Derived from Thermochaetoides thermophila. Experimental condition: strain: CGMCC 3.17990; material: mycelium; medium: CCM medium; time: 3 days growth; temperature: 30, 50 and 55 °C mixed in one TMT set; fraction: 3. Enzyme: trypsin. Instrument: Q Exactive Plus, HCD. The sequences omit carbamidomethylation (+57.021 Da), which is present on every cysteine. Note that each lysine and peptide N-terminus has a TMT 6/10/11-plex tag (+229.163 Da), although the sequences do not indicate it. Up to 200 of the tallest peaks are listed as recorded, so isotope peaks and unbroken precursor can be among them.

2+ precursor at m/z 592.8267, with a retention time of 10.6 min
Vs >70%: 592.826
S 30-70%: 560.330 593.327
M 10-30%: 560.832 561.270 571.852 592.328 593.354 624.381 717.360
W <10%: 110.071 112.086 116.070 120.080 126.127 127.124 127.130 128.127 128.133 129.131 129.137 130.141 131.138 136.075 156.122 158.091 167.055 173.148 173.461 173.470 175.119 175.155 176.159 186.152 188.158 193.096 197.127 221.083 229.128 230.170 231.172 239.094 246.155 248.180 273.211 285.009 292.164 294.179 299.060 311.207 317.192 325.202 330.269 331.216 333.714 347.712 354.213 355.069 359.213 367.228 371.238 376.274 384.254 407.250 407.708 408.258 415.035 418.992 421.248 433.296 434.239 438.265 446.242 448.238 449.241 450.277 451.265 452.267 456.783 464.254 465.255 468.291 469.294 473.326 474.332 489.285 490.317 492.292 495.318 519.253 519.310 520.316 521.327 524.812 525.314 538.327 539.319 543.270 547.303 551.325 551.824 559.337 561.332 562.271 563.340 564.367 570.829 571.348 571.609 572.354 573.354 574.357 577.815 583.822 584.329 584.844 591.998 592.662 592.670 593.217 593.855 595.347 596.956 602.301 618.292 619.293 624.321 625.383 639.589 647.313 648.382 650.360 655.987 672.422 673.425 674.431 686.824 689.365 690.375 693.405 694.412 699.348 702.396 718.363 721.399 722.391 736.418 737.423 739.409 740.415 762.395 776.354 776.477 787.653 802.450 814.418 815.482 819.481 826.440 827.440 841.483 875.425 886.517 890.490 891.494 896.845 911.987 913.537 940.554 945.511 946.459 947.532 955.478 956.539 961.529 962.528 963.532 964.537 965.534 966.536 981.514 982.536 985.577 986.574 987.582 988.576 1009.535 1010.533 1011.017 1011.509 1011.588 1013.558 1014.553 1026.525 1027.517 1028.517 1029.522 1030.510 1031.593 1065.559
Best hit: ESN(deam)GVPPVR 99%
Modified residues: deamidation on N3; Calculated mass: 1183.6400 Da; Precursor error: -1.0 ppm; Intensity explained: 51%; Backbone bonds with an ion: 7 of 8; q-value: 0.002; Protein match: Uncharacterized protein (CTHT_0000880, G0RYX1); Location: 435-443; Organism: Chaetomium thermophilum; Precursor neutral mass: 1183.639 Da
Peak identities:
175.119 y(1)+
371.238 y(3)+
468.291 y(4)+
624.381 y(6)+
739.409 y(7)+
826.440 y(8)+
359.213 b(1)+
446.242 b(2)+
561.270 b(3)+
618.292 b(4)+
717.360 b(5)+
814.418 b(6)+
1010.533 b(8)+
158.091 y(1)-NH3+
354.213 y(3)-NH3+
451.265 y(4)-NH3+
699.348 b(5)-H2O+
331.216 a(1)+
689.365 a(5)+
982.536 a(8)+
583.822 precursor-H2O++
592.826 precursor++
294.179 internal-VPP
112.086 immonium R-NH3
230.170 whole tag
126.127 reporter ion
127.124 reporter ion
127.130 reporter ion
128.127 reporter ion
128.133 reporter ion
129.131 reporter ion
129.137 reporter ion
130.141 reporter ion
131.138 reporter ion
231.172 whole tag M+1
452.267 y(4)-NH3+ M+1
469.294 y(4)+ M+1
562.271 b(3)+ M+1
584.329 precursor-H2O++ M+1
593.327 precursor++ M+1
619.293 b(4)+ M+1
625.383 y(6)+ M+1
718.363 b(5)+ M+1
740.415 y(7)+ M+1
827.440 y(8)+ M+1